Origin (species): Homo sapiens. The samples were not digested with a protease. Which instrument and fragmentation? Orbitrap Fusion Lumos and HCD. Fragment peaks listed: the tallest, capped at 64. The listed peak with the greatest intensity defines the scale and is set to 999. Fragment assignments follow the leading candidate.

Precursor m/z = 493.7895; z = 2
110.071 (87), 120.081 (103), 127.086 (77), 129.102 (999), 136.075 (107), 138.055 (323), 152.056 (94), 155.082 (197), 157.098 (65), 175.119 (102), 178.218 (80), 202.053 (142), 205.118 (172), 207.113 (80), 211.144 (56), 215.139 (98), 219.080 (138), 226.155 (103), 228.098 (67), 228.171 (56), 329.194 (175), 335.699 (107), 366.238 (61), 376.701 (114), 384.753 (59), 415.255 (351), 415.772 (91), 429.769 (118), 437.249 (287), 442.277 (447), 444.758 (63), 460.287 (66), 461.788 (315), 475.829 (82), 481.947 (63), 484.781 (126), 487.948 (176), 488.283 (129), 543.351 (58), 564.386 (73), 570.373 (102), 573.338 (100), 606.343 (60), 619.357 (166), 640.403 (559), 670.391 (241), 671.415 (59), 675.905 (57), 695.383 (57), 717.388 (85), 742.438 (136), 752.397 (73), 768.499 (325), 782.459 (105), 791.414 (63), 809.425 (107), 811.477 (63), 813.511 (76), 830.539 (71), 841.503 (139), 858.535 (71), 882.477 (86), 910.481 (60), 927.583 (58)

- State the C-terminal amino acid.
  Valine (V).

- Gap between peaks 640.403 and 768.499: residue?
  They sit 128.096 apart, and that matches lysine (K) (residue mass 128.095).

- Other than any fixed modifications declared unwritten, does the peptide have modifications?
  Yes - oxidation on M2.

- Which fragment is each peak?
  205.118 is y2 +SV | 415.255 is y4 +PL | 543.351 is y5 +K | 640.403 is y6 +P | 768.499 is y7 +K | 384.753 is y7 2+ | 219.080 is b2 +AM[Oxidation] | 782.459 is b7 | 155.082 is b2-CH4SO | 461.788 is precursor-CH4SO 2+ | 484.781 is precursor-H2O 2+

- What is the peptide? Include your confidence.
  AM[Oxidation]KPKPLSV (firm)

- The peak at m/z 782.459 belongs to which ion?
  m/z 782.459 is labelled b7, which refers to the first 7 residues (AMKPKPL), charge 1+.